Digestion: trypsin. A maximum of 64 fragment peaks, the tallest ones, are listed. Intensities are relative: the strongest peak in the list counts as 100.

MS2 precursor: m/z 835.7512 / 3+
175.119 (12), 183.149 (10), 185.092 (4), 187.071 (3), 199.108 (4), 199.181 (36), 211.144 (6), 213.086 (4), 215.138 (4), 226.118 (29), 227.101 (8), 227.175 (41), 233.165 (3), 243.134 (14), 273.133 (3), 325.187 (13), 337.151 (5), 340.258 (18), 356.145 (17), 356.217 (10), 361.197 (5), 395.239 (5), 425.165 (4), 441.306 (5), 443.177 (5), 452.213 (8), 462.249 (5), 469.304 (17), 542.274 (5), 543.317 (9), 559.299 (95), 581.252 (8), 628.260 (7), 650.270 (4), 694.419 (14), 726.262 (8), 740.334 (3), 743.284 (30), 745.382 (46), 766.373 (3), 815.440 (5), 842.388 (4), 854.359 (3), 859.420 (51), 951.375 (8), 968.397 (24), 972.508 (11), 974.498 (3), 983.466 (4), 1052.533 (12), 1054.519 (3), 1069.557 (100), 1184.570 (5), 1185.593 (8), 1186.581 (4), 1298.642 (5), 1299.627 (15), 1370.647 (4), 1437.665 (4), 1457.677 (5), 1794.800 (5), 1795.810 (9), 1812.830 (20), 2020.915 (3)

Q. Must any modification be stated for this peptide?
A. No, nothing to report.

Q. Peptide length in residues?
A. The peptide is 21 residues long.

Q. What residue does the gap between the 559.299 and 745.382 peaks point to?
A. The two peaks differ by 186.083; this matches tryptophan (W), residue mass 186.079.

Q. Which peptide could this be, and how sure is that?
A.
  IILEPQPEESANDPLNWPTWR (confidence 0.99)

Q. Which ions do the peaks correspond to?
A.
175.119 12 y1
183.149 10 int(PL-CO)
185.092 4 int(DP-CO)
187.071 3 ?
199.108 4 int(PT)
199.181 36 a2
211.144 6 int(PL)
213.086 4 int(DP)
215.138 4 int(LE-CO)
226.118 29 int(PQ)
227.101 8 int(EP)
227.175 41 b2
233.165 3 ?
243.134 14 int(LE)
273.133 3 ?
325.187 13 int(PLN)
337.151 5 ?
340.258 18 b3
356.145 17 int(PEE)
356.217 10 int(ILE)
361.197 5 y2
395.239 5 ?
425.165 4 ?
441.306 5 a4
443.177 5 int(PEES)
452.213 8 int(EPQP)
462.249 5 y3
469.304 17 b4
542.274 5 y4-NH3
543.317 9 ?
559.299 95 y4
581.252 8 ?
628.260 7 int(PEESAN)
650.270 4 ?
694.419 14 b6
726.262 8 ?
740.334 3 ?
743.284 30 ?
745.382 46 y5
766.373 3 ?
815.440 5 ?
842.388 4 y6-NH3
854.359 3 ?
859.420 51 y6
951.375 8 ?
968.397 24 ?
972.508 11 y7
974.498 3 ?
983.466 4 ?
1052.533 12 y8-NH3
1054.519 3 ?
1069.557 100 y8
1184.570 5 y9
1185.593 8 ?
1186.581 4 ?
1298.642 5 y10
1299.627 15 ?
1370.647 4 ?
1437.665 4 ?
1457.677 5 ?
1794.800 5 y15-NH3
1795.810 9 y15-NH3 isotope
1812.830 20 ?
2020.915 3 ?